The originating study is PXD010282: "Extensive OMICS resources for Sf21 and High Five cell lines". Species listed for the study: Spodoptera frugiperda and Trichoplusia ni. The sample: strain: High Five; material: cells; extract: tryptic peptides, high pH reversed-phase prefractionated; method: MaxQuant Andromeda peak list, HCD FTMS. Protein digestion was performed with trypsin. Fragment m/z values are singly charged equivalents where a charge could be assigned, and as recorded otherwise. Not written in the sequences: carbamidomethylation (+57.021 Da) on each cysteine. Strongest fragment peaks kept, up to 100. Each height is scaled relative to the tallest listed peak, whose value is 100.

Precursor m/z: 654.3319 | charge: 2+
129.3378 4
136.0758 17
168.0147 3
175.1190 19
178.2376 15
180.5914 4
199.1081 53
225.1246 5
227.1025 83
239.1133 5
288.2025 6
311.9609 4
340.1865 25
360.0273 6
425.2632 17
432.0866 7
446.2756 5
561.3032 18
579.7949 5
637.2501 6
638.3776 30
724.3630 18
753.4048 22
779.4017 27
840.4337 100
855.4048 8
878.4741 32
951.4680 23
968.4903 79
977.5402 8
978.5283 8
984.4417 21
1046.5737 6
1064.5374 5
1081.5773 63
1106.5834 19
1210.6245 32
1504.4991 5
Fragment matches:
840.4337 y7+
227.1025 b2+
968.4903 y8+
1081.5773 y9+
199.1081 a2+
1210.6245 y10+
638.3776 y5+
340.1865 b3+
951.4680 y8-NH3+
753.4048 y6+
175.1190 y1+
425.2632 y3+
288.2025 y2+
1064.5374 y9-NH3+
First choice: PELQSDNVHIR 90%
Modified residues: none
Explained intensity: 69%
Bond coverage: 9 of 10
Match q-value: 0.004
Organism: Trichoplusia ni
Neutral mass: 1306.649 Da
Cleavage: one end was not made by the enzyme
Order not fixed by the main ion series: N7-V8